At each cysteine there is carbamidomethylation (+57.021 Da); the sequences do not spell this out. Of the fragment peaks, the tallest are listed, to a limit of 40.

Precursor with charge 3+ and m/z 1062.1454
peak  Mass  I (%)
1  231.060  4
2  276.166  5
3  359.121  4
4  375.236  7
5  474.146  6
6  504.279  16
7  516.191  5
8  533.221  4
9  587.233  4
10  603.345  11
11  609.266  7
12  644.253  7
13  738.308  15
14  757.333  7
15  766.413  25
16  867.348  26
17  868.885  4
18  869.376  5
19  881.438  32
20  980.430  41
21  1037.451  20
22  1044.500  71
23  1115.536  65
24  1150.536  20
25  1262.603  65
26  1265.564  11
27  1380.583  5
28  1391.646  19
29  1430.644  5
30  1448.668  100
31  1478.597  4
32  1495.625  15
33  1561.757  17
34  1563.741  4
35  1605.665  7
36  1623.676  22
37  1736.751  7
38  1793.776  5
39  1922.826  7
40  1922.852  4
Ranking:
* VDEHQEEIGLDDDQLGEFAYDYVEVTR | 0.99
PTMs: none | Calculated monoisotopic mass: 3183.4156 Da | Precursor error: -0.4 ppm | Share of listed intensity explained: 94% | Cleavages seen: 21 of 26 | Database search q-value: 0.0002 | Protein's organism: Sordaria macrospora | Measured neutral mass: 3183.414 Da
Labelled peaks: 276.166 (y2), 375.236 (y3), 504.279 (y4), 603.345 (y5), 766.413 (y6), 881.438 (y7), 1044.500 (y8), 1115.536 (y9), 1262.603 (y10), 1391.646 (y11), 1448.668 (y12), 1561.757 (y13), 609.266 (b5), 738.308 (b6), 867.348 (b7), 980.430 (b8), 1037.451 (b9), 1150.536 (b10), 1265.564 (b11), 1380.583 (b12), 1495.625 (b13), 1623.676 (b14), 1736.751 (b15), 868.885 (b15++), 1793.776 (b16), 1922.826 (b17), 1478.597 (b13-NH3), 1605.665 (b14-H2O), 231.060 (int. DD), 359.121 (int. DDQ), 474.146 (int. DDDQ)

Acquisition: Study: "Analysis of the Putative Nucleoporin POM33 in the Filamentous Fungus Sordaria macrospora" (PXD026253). Species: Sordaria macrospora. Sample details: material: mycelium; medium: biomalt maize medium (BMM), liquid; time: 3 days growth; extract: anti-TagRFP-T pulldown, in-gel tryptic digest. Protease for the digest: trypsin. Instrument = Q Exactive HF. Multiply charged fragments may be listed at their singly charged m/z, since the data were charge-deconvoluted.